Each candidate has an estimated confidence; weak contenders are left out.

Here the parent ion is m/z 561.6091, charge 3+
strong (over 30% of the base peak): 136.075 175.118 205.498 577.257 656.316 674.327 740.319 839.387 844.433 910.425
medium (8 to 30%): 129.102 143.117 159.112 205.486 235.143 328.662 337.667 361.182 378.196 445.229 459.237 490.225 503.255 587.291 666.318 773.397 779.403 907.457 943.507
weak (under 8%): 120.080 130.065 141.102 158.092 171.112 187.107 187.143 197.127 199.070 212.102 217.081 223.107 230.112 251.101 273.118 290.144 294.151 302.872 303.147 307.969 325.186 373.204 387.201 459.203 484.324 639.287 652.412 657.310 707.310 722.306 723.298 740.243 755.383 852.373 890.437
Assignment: [Carbamyl]-KMGVQSVAVYSEADR (0.60); another sequence or form (0.40)
Precursor neutral mass: 1681.805 Da
Ion assignments: y1 +R 175.12, y2 +D 290.14, y3 +A 361.18, y4 +E 490.23, y5 +S 577.26, y6 +Y 740.32, y7 +V 839.39, y8 +A 910.43, b2 +[Carbamyl]-KM 303.15, b4 +GV 459.24, b5 +Q 587.29, b5(2+) 294.15, b6 +S 674.33, b6(2+) 337.67, b7 +V 773.40, b7(2+) 387.20, b8 +A 844.43, b9 +V 943.51, y1-NH3 158.09, y2-NH3 273.12, y6-H2O 722.31, y6-NH3 723.30, b6-H2O 656.32, b6-H2O(2+) 328.66, b7-H2O 755.38, b7-H2O(2+) 378.20, int. VA-CO 143.12, int. SV-CO 159.11, int. VA 171.11, int. SV 187.11, int. SE-H2O 199.07, int. SE 217.08, int. YS-CO 223.11, int. YS 251.10, immonium Y 136.08

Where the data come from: The analysed material came from Mus musculus. Conditions of this sample: treatment: anti-MCCA antibody pull-down. The digest was prepared with trypsin. Spectra were recorded on Q Exactive using HCD fragmentation.